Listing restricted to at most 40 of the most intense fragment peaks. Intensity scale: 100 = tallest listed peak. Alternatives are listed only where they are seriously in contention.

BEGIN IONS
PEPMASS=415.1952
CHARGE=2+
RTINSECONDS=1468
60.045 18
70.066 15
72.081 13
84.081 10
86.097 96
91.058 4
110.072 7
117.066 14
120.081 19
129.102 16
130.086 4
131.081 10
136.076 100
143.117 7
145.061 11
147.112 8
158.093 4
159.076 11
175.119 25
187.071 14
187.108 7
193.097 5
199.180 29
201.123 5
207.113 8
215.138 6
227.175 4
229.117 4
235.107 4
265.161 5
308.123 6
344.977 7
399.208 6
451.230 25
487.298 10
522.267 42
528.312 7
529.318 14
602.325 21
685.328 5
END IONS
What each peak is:
- y1 +R, 175.119
- y3 +FE, 451.230
- y4 +A, 522.267
- y5 +Y, 685.328
- b2 +SG, 145.061
- b3 +Y, 308.123
- y1-NH3, 158.093
- a1, 60.045
- a2, 117.066
- int YA-CO, 207.113
- int YA, 235.107
- imm F, 120.081
- imm Y, 136.076
Rank 1: SGYAFER (good)
Modifications: none
Chemical formula: C37H52N10O12
Mass error: -0.9 ppm
Explained intensity: 45%
Backbone bonds with an ion: 4 of 6
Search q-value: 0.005
From protein: Proteasome-associated ATPase (arc, Q0RLU1)
Protein's organism: Frankia alni
Order not shown by the fragments: S1-G2, F5-E6

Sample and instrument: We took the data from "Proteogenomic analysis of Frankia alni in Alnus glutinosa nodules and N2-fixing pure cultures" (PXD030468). This sample is of Frankia alni origin. Experimental condition: strain: ACN14a. The digestion used trypsin. Recorded on Q Exactive HF.